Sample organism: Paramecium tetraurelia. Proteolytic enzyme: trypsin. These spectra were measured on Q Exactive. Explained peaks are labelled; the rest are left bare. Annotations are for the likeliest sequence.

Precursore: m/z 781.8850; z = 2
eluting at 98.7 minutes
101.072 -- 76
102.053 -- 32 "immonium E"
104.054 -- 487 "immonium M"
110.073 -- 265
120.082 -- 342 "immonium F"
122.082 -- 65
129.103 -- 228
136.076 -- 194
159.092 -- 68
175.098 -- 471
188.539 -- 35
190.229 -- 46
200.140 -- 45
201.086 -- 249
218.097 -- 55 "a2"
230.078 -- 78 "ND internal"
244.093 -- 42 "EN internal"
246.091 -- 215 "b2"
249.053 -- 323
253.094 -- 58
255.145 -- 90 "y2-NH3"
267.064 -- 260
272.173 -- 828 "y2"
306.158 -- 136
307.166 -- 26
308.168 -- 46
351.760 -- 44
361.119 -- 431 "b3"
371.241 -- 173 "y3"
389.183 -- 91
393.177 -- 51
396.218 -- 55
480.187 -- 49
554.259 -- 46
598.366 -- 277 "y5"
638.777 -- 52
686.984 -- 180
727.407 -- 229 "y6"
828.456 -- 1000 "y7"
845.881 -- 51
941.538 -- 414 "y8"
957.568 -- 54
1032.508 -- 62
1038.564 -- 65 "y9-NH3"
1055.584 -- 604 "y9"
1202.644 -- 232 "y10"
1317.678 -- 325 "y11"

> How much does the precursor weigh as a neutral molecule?
1561.755 Da, where the mass equals 2 times (m/z − 1.00728).

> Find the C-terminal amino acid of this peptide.
R (arginine).

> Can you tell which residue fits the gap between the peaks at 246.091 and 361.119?
The match is aspartate (D): gap 115.028, residue mass 115.027.

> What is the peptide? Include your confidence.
{"MNDFNLTENLVPR": "99%"}

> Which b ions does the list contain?
b2 and b3.

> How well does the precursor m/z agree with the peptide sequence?
From the calculated m/z, 781.8852, an error of -0.3 ppm follows.

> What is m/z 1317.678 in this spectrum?
The signal at m/z 1317.678 corresponds to y11, namely the last 11 residues (DFNLTENLVPR), charge 1+.